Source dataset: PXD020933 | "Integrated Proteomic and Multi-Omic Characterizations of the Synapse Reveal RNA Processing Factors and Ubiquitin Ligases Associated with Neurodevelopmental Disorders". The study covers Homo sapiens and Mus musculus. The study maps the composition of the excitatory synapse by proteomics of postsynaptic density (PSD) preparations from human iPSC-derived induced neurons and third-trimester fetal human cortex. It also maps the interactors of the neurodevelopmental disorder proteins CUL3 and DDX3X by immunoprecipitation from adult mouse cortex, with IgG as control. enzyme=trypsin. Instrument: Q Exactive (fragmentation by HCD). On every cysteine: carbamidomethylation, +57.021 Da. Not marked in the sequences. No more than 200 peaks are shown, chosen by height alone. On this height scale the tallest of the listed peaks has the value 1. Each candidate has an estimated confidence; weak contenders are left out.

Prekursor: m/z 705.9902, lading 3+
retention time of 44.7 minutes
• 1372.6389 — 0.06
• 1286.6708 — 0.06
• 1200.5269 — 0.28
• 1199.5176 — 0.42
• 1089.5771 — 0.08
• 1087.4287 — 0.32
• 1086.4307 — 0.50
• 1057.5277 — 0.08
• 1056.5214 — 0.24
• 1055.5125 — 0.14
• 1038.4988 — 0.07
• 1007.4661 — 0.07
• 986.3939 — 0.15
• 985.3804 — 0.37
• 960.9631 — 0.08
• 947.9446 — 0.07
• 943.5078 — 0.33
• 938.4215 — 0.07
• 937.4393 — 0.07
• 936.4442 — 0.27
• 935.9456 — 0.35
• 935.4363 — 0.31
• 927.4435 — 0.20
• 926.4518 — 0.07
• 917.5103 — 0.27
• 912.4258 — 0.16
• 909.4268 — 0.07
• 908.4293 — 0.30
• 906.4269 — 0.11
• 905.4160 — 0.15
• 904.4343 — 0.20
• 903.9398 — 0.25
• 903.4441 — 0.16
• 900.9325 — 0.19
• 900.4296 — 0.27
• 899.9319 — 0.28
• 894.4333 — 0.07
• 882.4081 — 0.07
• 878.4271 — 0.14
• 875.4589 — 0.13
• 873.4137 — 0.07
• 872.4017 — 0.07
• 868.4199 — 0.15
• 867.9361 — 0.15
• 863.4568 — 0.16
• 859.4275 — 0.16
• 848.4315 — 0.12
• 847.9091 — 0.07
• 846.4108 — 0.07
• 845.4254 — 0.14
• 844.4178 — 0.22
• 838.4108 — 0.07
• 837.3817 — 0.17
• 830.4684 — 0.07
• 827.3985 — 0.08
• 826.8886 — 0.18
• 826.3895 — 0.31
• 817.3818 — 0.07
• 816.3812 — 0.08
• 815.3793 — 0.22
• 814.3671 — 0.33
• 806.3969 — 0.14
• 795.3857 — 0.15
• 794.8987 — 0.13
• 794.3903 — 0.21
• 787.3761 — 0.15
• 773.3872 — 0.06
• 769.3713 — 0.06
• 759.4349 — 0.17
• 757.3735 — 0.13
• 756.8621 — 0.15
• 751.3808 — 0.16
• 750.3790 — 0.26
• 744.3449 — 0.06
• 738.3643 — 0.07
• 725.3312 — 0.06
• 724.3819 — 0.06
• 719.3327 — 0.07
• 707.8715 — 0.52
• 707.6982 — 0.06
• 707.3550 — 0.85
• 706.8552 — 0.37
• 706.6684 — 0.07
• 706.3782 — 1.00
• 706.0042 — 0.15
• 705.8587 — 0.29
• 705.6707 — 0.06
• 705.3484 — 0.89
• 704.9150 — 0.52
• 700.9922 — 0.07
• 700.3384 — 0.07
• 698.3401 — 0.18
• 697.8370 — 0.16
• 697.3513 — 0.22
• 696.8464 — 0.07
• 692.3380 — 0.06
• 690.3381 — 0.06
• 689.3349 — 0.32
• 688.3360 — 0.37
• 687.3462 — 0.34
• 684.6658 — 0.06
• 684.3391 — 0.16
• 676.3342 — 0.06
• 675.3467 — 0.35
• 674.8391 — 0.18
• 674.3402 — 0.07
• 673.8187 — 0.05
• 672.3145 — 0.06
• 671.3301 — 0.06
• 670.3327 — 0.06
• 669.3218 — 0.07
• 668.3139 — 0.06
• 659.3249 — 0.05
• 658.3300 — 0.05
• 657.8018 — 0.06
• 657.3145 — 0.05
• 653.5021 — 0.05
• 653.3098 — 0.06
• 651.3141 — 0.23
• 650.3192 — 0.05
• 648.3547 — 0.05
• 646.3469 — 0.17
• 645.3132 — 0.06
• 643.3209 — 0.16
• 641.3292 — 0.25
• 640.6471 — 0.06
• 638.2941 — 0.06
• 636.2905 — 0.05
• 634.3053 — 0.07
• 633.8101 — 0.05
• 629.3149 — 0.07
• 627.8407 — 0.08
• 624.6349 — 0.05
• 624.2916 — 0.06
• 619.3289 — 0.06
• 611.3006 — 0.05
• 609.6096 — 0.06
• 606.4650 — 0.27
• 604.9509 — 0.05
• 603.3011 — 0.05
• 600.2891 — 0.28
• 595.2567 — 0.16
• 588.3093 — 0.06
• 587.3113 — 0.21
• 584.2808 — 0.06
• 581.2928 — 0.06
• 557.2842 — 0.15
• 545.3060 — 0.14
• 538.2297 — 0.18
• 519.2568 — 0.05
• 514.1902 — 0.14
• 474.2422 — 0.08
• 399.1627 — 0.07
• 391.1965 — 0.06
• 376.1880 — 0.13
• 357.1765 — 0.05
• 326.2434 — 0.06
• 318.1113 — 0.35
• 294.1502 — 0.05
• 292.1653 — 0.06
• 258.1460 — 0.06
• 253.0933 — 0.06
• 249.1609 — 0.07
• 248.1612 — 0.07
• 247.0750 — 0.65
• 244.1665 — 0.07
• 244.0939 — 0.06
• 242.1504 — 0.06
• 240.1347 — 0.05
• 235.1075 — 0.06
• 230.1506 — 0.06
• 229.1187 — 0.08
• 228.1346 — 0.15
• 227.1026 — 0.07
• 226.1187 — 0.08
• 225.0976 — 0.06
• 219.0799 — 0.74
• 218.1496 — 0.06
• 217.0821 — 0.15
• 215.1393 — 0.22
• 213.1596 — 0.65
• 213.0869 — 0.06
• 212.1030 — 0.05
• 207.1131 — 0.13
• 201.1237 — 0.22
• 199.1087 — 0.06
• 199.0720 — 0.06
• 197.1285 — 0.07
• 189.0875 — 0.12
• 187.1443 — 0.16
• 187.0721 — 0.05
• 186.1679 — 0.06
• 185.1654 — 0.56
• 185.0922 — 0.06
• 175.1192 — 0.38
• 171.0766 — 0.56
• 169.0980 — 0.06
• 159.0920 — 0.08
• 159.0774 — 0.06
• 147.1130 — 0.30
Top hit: DMAFSKDHEQLYIM(ox)SER
Certainty: almost certain
Competing matches: none found
Modified residues: oxidation on M14 | Chemical formula: C90H138N24O31S2 | Theoretical neutral mass: 2114.9401 Da | Precursor mass error: +4.1 ppm | Share of listed intensity explained: 25% | Stretches of unproven order: D1-M2, S5-E9, S15-E16
Peak assignments: 175.1192 -> y1, 391.1965 -> y3, 538.2297 -> y4, 651.3141 -> y5, 814.3671 -> y6, 927.4435 -> y7, 1055.5125 -> y8, 826.3895 -> y13++, 899.9319 -> y14++, 600.2891 -> y14+++, 935.4363 -> y15++, 247.0750 -> b2, 318.1113 -> b3, 595.2567 -> b10++, 587.3113 -> y5-CH4SO, 750.3790 -> y6-CH4SO, 863.4568 -> y7-CH4SO, 1038.4988 -> y8-NH3, 519.2568 -> y8-H2O++, 584.2808 -> y9-NH3++, 794.3903 -> y13-CH4SO++, 903.4441 -> y15-CH4SO++, 926.4518 -> y15-H2O++, 219.0799 -> a2, 588.3093 -> y5-CH4SO isotope, 751.3808 -> y6-CH4SO isotope, 794.8987 -> y13-CH4SO++ isotope, 826.8886 -> y13++ isotope, 900.4296 -> y14++ isotope, 900.9325 -> y14++ 2nd isotope, 903.9398 -> y15-CH4SO++ isotope, 904.4343 -> y15-CH4SO++ 2nd isotope, 935.9456 -> y15++ isotope, 936.4442 -> y15++ 2nd isotope